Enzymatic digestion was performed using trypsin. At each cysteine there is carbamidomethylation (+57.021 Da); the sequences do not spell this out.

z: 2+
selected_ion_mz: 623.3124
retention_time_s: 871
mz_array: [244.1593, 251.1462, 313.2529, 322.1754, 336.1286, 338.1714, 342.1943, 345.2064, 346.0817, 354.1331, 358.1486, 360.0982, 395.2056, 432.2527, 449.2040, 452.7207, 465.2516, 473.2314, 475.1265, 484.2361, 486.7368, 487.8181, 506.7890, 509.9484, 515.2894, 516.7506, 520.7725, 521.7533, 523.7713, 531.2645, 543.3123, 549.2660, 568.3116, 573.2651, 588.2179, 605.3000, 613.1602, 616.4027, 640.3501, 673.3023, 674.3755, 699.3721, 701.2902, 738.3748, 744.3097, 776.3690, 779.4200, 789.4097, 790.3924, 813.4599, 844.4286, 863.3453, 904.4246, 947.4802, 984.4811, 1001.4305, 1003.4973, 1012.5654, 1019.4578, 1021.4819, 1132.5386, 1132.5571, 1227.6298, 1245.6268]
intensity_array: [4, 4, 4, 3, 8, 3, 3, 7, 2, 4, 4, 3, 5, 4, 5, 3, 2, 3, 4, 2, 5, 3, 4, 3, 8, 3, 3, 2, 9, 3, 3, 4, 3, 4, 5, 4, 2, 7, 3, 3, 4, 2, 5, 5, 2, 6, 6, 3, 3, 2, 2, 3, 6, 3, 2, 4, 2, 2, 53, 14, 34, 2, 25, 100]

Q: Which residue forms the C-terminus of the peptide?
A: Arginine (R).

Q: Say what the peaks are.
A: 432.2527 y3; 674.3755 y5; 789.4097 y6; 395.2056 y6^2+; 904.4246 y7; 452.7207 y7^2+; 1019.4578 y8; 1132.5571 y9; 342.1943 b3; 701.2902 b6; 1001.4305 y8-H2O; 673.3023 a6; 1245.6268 prec

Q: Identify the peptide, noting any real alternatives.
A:
1) IIDDDELKER	confident

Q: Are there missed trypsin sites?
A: Missed after K8; count 1.